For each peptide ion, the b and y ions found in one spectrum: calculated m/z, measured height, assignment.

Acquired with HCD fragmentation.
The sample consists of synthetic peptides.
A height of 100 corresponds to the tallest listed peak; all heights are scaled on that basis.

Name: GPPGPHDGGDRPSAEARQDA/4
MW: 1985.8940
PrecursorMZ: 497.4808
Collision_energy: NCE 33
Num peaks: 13
155.081 14 b2
527.905 15 y15+++
550.776 4 y10++
560.256 22 y16+++
579.263 21 y17+++
611.614 100 y18+++
665.311 17 y13++
714.319 1 b15++
722.824 19 y14++
791.354 8 y15++
839.880 4 y16++
868.391 7 y17++
944.443 3 y9

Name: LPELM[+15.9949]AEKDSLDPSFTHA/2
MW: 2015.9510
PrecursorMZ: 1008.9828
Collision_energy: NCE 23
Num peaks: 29
227.114 11 y2
328.162 7 y3
340.187 2 b3
453.271 2 b4
475.230 2 y4
562.262 2 y5
600.306 4 b5
659.315 100 y6
671.343 3 b6
774.342 7 y7
782.851 2 y14++
800.386 5 b7
839.393 11 y15++
887.426 2 y8
895.930 4 b16++
903.914 7 y16++
928.481 5 b8
952.441 11 y17++
964.459 31 b17++
974.458 9 y9
1043.508 7 b9
1089.485 5 y10
1217.580 4 y11
1243.624 4 b11
1346.622 2 y12
1358.651 51 b12
1417.659 3 y13
1689.804 2 b15
1790.852 3 b16

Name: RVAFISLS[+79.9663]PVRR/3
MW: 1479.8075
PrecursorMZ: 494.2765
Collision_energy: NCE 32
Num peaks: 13
166.114 7 y2++
175.119 59 y1
264.174 100 y4++
294.187 8 b5++
327.214 13 b3
337.703 4 b6++
430.288 5 y3
474.282 93 b4
504.274 8 y8++
527.341 10 y4
587.366 42 b5
674.398 40 b6
787.482 19 b7

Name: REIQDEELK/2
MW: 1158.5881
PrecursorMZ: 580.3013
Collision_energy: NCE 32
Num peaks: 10
147.113 33 y1
260.197 30 y2
389.239 4 y3
399.235 4 b3
518.282 11 y4
527.294 8 b4
642.321 41 b5
771.363 30 b6
900.406 100 b7
1013.490 26 b8

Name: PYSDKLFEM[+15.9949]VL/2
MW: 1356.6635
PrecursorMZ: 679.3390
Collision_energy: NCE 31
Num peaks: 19
132.102 12 y1
231.170 38 y2
261.123 73 b2
348.155 17 b3
378.206 12 y3
463.182 31 b4
490.740 20 b8++
507.248 5 y4
564.258 100 b9++
591.277 44 b5
613.792 14 b10++
704.361 28 b6
851.430 30 b7
895.496 6 y7
980.472 36 b8
1010.523 8 y8
1097.555 59 y9
1127.508 42 b9
1260.618 28 y10

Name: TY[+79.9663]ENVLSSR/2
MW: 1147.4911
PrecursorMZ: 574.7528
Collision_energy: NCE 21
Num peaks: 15
175.119 6 y1
262.151 17 y2
345.085 75 b2
349.183 77 y3
462.267 100 y4
474.127 27 b3
524.229 1 y8++
561.336 21 y5
588.170 22 b4
675.378 34 y6
687.239 50 b5
800.323 19 b6
804.421 77 y7
887.355 3 b7
1047.451 11 y8

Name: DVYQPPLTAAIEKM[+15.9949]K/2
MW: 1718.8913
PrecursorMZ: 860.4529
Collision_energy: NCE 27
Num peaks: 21
147.113 4 y1
215.103 16 b2
294.148 3 y2
378.166 20 b3
422.243 3 y3
506.225 9 b4
551.286 3 y4
559.318 5 y10++
603.277 2 b5
607.844 92 y11++
664.370 1 y5
671.874 2 y12++
735.407 3 y6
753.405 5 y13++
802.939 2 y14++
806.444 2 y7
907.492 3 y8
1020.576 1 y9
1117.629 16 y10
1214.681 100 y11
1342.740 2 y12

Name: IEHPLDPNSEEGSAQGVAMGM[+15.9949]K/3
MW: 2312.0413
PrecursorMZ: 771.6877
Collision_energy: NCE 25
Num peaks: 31
147.113 9 y1
351.170 38 y3
380.193 19 b3
419.202 16 y8++
454.720 9 y9++
482.210 28 y4
502.246 9 b9++
526.747 6 y11++
553.247 59 y5
566.767 19 b10++
591.268 9 y12++
631.288 19 b11++
652.316 16 y6
659.799 12 b12++
703.315 19 b13++
705.357 41 b6
709.337 100 y7
738.834 22 b14++
802.863 22 b15++
804.853 9 y16++
831.374 19 b16++
837.396 47 y8
880.908 16 b17++
908.433 31 y9
916.452 19 b8
995.465 19 y10
1052.486 41 y11
1132.527 19 b10
1181.529 22 y12
1261.570 12 b11
1476.660 9 b14